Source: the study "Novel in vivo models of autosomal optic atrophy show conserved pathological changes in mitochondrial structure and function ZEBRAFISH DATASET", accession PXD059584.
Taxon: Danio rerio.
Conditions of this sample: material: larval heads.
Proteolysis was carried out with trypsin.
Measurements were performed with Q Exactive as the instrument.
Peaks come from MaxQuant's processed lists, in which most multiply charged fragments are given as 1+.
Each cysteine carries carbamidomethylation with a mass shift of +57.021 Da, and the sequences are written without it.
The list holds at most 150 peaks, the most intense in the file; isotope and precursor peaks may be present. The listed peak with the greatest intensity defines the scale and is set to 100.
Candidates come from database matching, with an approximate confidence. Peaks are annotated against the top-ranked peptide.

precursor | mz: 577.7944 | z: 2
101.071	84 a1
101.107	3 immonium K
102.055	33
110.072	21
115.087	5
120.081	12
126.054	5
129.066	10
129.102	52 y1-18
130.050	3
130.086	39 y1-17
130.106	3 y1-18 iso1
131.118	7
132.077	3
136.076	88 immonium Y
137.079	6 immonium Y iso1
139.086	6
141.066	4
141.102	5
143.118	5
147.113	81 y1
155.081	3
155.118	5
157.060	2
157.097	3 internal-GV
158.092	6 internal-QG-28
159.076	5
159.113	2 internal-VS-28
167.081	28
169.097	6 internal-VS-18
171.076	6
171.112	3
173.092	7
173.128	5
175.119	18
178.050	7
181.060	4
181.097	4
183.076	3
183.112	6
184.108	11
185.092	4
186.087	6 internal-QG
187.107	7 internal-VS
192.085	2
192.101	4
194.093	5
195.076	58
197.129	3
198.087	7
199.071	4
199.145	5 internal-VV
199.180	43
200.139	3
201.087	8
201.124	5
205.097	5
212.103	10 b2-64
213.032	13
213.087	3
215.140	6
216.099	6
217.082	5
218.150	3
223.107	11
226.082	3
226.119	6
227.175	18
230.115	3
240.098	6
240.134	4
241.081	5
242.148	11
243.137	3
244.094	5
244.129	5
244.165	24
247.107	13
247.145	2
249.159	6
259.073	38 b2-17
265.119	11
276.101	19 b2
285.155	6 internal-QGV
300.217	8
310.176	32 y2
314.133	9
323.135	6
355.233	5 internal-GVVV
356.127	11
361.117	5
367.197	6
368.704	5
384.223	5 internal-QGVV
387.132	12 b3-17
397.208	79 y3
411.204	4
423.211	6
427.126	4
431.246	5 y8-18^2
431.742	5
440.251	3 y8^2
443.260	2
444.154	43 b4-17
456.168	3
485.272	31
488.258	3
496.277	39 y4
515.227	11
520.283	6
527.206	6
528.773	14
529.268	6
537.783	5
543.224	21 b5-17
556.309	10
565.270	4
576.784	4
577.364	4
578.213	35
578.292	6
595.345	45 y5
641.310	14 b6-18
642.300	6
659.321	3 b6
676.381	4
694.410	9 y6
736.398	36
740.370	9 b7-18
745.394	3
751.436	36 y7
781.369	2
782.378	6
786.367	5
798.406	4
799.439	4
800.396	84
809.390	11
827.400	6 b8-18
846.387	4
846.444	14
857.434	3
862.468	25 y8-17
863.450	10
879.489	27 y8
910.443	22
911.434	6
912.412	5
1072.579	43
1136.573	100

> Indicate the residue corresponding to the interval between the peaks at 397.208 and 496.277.
The interval measures 99.069 and matches valine (V), residue mass 99.068.

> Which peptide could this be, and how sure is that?
QM[Oxidation]QGVVVSYK, probability 0.90

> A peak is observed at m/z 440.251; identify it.
The ion y8^2 accounts for m/z 440.251: the last 8 residues (QGVVVSYK), charge 2+.

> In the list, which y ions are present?
y1, y2, y3, y4, y5, y6, y7 and y8.

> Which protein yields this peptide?
Arrestin 3b, retinal (X-arrestin) isoform X1 (arr3b, A0AC58H749), residues 311 to 320.

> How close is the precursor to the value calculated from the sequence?
The calculated m/z is 577.7973, so the error is -5.1 ppm.